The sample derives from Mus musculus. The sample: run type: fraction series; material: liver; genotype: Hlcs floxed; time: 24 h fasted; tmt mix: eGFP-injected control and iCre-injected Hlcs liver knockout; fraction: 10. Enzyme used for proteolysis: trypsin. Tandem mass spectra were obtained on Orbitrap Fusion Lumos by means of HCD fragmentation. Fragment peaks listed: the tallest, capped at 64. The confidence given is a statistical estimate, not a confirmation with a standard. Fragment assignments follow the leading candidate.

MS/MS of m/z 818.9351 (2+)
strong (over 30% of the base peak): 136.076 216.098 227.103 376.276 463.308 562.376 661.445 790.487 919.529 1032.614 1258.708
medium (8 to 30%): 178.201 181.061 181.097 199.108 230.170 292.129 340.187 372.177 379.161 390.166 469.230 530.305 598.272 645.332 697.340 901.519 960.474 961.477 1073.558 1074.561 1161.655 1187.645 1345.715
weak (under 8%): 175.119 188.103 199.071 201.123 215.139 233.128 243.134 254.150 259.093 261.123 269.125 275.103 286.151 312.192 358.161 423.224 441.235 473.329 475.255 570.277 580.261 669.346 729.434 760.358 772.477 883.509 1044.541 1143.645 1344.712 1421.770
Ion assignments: 376.276 y1+, 463.308 y2+, 562.376 y3+, 661.445 y4+, 790.487 y5+, 919.529 y6+, 1032.614 y7+, 1161.655 y8+, 1258.708 y9+, 1421.770 y10+, 216.098 b2+, 379.161 b3+, 772.477 y5-H2O+, 901.519 y6-H2O+, 1143.645 y8-H2O+, 199.071 b2-NH3+, 188.103 a2+, 199.108 internal PE-CO, 215.139 internal EI-CO, 227.103 internal PE, 233.128 internal YP-CO, 243.134 internal EI, 259.093 internal EE, 261.123 internal YP, 292.129 internal QY, 340.187 internal PEI, 358.161 internal EEV, 372.177 internal EIE, 390.166 internal YPE, 469.230 internal PEIE, 598.272 internal PEIEE, 697.340 internal PEIEEV, 136.076 Imm-Y, 230.170 tag ion
Matches:
1. SQYPEIEEVVSK[TMT6plex] | confident, 99%
Modifications: a TMT 6/10/11-plex tag on K12
Calculated mass: 1635.8559 Da
Share of listed intensity explained: 80%
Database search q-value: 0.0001
Protein: NADH dehydrogenase [ubiquinone] 1 alpha subcomplex assembly factor 4 (Ndufaf4, Q9D1H6)
Residues: 45-56